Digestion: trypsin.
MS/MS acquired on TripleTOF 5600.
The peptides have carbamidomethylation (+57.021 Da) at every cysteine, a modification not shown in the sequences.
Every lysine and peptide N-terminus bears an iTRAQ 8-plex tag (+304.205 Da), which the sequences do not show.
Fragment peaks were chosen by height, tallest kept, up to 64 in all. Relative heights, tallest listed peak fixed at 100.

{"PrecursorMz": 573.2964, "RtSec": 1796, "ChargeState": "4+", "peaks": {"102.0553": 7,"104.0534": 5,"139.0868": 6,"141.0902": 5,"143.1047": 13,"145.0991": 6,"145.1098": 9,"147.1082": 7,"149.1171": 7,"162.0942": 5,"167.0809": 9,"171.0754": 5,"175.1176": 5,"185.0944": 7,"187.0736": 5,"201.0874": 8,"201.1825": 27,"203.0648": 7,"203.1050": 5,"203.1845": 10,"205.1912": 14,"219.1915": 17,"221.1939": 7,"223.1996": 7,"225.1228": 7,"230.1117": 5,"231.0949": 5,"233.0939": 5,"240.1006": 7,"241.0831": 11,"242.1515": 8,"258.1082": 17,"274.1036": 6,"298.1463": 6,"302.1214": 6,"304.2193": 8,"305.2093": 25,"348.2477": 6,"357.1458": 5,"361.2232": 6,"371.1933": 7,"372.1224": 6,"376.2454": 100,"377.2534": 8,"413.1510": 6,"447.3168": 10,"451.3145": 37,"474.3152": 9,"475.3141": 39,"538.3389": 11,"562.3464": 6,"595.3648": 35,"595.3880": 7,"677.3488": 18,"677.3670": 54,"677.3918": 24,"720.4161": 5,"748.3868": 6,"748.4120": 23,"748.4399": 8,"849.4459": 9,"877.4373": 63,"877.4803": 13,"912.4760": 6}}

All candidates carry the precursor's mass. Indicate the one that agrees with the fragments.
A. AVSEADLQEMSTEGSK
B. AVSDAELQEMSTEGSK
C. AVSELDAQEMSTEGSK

Option B: AVSDAELQEMSTEGSK.

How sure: 99%
Interpreted peaks: 451.3145 [y1] | 538.3389 [y2] | 595.3648 [y3] | 912.4760 [y6] | 376.2454 [b1] | 475.3141 [b2] | 562.3464 [b3] | 677.3670 [b4] | 748.4120 [b5] | 877.4373 [b6] | 348.2477 [a1] | 447.3168 [a2] | 720.4161 [a5] | 102.0553 [imm. E] | 104.0534 [imm. M] | 305.2093 [tag ion]